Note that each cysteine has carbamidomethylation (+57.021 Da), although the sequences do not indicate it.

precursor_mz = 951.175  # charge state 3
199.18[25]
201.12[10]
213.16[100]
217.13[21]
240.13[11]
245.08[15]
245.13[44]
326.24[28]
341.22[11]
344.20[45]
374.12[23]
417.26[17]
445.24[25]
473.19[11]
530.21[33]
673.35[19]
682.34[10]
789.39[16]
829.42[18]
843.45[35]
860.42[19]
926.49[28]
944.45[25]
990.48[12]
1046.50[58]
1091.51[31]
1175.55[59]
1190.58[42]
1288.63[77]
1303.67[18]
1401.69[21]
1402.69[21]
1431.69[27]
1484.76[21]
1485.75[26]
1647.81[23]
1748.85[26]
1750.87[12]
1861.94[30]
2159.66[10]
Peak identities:
* 213.16 = b2
* 326.24 = b3
* 344.20 = internal PFV
* 417.26 = y3
* 445.24 = internal TPFV
* 789.39 = y6
* 860.42 = y7
* 1046.50 = y8
* 1175.55 = y9
* 1288.63 = y10
* 1647.81 = y13-64
* 1748.85 = y14-64
* 1861.94 = y15-64
Call: VLIVGTPFVITYM(+15.99)IIEWANEENKR
Confidence: strong, 90%
Mods: oxidation on M13
Elemental formula: C132H207N31O37S
Calculated mass: 2850.4990 Da
Intensity explained: 47%
Bond coverage: 8 of 23
Source protein: Cytochrome b-c1 complex subunit 8 (G4VIZ2)
Location: 44-67
Species: Schistosoma mansoni
Observed mass: 2850.503 Da

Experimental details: organism=Schistosoma mansoni. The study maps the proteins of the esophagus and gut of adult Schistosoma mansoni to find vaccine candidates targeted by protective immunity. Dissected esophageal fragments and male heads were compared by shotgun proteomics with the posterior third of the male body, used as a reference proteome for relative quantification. Recorded for this sample: material: male head; time: adult, 45 days after mouse infection; sex: male. Peptides were produced with trypsin as the protease.